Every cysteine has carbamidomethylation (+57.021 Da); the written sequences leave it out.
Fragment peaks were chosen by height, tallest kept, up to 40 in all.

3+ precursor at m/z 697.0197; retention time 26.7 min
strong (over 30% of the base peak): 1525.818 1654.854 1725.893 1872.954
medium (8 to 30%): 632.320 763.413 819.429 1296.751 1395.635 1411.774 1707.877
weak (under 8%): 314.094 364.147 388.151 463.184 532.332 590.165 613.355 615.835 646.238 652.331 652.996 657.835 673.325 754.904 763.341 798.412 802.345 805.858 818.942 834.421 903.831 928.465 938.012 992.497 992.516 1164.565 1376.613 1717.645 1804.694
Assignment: SEFAENDAYVHATPLIRR, 0.90
Modified residues: none | Elemental formula: C92H141N27O29 | Theoretical neutral mass: 2088.0389 Da | Error: -0.8 ppm | Intensity explained: 75% | Bond coverage: 7 of 17 | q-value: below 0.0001 | Protein's organism: Escherichia coli | Measured neutral mass: 2088.037 Da
Fragment assignments: {"y(10)++": 613.355, "y(11)": 1296.751, "y(12)": 1411.774, "y(13)": 1525.818, "y(13)++": 763.413, "y(14)": 1654.854, "y(15)": 1725.893, "y(16)": 1872.954, "b(3)": 364.147, "y(13)-NH3++": 754.904, "y(14)-H2O++": 818.942, "y(14)-NH3++": 819.429, "y(15)-H2O": 1707.877, "y(16)-NH3++": 928.465, "y(17)-H2O++": 992.497}

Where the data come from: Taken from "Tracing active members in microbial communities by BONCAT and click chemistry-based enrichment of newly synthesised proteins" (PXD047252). The study covers Saccharomyces cerevisiae and Escherichia coli str. K-12 substr. W3110. Sample details: extract: newly synthesised protein eluate (amino acid-blocked streptavidin beads). Digestion protease: trypsin. Acquisition was done on Bruker Daltonics timsTOF series.